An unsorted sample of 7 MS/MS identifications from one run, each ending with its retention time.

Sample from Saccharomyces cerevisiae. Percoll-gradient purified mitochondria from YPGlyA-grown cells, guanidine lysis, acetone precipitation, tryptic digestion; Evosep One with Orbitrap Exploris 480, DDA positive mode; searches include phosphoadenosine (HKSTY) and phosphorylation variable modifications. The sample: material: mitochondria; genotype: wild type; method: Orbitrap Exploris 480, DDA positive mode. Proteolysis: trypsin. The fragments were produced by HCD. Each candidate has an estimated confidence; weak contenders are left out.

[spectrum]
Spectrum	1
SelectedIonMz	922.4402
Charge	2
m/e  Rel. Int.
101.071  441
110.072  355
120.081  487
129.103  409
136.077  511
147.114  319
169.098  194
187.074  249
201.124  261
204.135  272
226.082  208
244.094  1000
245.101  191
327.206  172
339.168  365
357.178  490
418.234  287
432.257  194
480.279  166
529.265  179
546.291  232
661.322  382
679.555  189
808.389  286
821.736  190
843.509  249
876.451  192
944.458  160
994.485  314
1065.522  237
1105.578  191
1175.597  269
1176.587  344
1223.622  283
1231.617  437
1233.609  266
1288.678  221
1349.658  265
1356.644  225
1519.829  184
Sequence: ENLMYQASVFN(deam)QDVGK - very likely, 90%
Matched peaks: 101.071 imm Q | 120.081 imm F | 129.103 y1-H2O | 136.077 imm Y | 147.114 y1 | 204.135 y2 | 226.082 b2-H2O | 244.094 b2 | 339.168 b3-H2O | 357.178 b3 | 418.234 y4 | 529.265 y5-NH3 | 546.291 y5 | 661.322 y6 | 808.389 y7 | 994.485 y9 | 1065.522 y10 | 1175.597 y11-H2O | 1356.644 y12
Recorded at 54.2 min

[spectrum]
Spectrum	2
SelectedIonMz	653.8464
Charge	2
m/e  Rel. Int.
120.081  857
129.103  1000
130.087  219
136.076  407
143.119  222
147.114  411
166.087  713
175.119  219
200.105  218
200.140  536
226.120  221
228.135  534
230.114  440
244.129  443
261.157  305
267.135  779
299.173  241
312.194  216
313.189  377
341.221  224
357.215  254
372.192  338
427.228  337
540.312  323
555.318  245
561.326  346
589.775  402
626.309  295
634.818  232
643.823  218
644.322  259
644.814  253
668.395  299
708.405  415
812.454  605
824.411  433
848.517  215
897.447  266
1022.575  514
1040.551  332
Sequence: KDPTLISGPMTF - very likely, 90%
Matched peaks: 120.081 imm F | 166.087 y1 | 226.120 b2-H2O | 244.129 b2 | 267.135 y2 | 312.194 internal-PTL | 313.189 a3 | 555.318 b5 | 668.395 b6 | 812.454 b8 | 1040.551 b10
Recorded at 61.1 min

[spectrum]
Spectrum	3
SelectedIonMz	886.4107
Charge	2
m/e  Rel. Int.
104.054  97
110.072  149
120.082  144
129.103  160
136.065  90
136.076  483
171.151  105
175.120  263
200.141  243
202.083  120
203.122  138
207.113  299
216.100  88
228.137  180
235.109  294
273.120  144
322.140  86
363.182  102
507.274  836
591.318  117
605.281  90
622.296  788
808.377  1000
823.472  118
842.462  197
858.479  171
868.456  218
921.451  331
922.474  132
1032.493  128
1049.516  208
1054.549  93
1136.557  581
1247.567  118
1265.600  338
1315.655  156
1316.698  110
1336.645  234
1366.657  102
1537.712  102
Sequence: YASNAESQIWN(deam)GFQR - near certain, 99%
Matched peaks: 120.082 imm F | 136.076 imm Y | 175.120 y1 | 202.083 internal-SN | 207.113 a2 | 216.100 internal-SQ | 235.109 b2 | 273.120 internal-ASN | 322.140 b3 | 507.274 y4 | 605.281 y5-NH3 | 622.296 y5 | 808.377 y6 | 921.451 y7 | 1032.493 y8-NH3 | 1049.516 y8 | 1136.557 y9 | 1247.567 y10-H2O | 1265.600 y10 | 1336.645 y11 | 1537.712 y13
Recorded at 46.7 min

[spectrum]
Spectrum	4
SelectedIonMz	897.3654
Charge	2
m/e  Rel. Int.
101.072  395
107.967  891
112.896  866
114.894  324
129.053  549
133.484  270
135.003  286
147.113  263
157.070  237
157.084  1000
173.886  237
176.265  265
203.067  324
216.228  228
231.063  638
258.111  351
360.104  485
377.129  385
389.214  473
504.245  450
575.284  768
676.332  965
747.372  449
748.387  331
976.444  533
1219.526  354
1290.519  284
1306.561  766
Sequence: DDEQSNEDNATAN(deam)NQK - very likely, 90% or DDEQSNEDNATANN(deam)QK - long shot, 5%
The site of the modification is ambiguous.
Matched peaks (best match): 101.072 imm Q | 147.113 y1 | 203.067 a2 | 231.063 b2 | 258.111 internal-EQ | 360.104 b3 | 389.214 y3 | 504.245 y4 | 575.284 y5 | 676.332 y6 | 747.372 y7 | 976.444 y9 | 1219.526 y11 | 1306.561 y12
Recorded at 5.7 min

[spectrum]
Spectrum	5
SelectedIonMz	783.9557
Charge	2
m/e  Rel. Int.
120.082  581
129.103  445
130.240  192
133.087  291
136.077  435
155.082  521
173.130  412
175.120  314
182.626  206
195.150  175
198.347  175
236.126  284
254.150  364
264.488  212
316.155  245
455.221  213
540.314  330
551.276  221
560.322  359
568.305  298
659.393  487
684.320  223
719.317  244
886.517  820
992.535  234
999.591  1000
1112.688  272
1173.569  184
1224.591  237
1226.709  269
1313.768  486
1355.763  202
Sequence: PGVSNLINIVSGIQR - near certain, 99%
Matched peaks: 155.082 b2 | 175.120 y1 | 254.150 b3 | 455.221 b5 | 540.314 a6 | 551.276 b6-NH3 | 560.322 y5 | 568.305 b6 | 659.393 y6 | 886.517 y8 | 999.591 y9 | 1112.688 y10 | 1226.709 y11 | 1313.768 y12
Recorded at 78.5 min

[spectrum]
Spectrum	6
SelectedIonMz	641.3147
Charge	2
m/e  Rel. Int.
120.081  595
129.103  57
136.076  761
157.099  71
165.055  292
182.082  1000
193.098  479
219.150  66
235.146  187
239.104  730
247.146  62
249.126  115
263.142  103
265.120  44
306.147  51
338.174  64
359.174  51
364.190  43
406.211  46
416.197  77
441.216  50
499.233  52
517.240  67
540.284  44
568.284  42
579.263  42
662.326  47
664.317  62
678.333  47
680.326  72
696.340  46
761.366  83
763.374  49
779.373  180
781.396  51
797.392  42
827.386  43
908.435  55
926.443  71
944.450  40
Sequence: VYTGFGATFVGY - near certain, 99%
Matched peaks: 120.081 imm F | 129.103 internal-VG-CO | 136.076 imm Y | 157.099 internal-VG | 182.082 y1 | 219.150 internal-FV-CO | 235.146 a2 | 239.104 y2 | 247.146 internal-FV | 249.126 internal-TF | 263.142 b2 | 265.120 internal-YT | 306.147 internal-TGF | 338.174 y3 | 364.190 b3 | 540.284 a5 | 568.284 b5 | 678.333 b7-H2O | 696.340 b7 | 779.373 b8-H2O | 797.392 b8 | 926.443 b9-H2O | 944.450 b9
Recorded at 77.4 min

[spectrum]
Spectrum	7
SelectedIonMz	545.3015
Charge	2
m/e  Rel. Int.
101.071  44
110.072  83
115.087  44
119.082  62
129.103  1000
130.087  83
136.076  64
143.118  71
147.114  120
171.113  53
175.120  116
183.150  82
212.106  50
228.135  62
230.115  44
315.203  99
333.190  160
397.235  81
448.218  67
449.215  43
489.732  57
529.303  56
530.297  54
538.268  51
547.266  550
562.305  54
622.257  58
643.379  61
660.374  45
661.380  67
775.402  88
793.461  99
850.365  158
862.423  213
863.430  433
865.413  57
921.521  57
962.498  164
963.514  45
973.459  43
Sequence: KVSDVLN(deam)ASR - near certain, 99%
Matched peaks: 175.120 y1 | 315.203 b3 | 333.190 y3 | 448.218 y4 | 529.303 b5 | 660.374 y6 | 775.402 y7 | 862.423 y8
Recorded at 13.4 min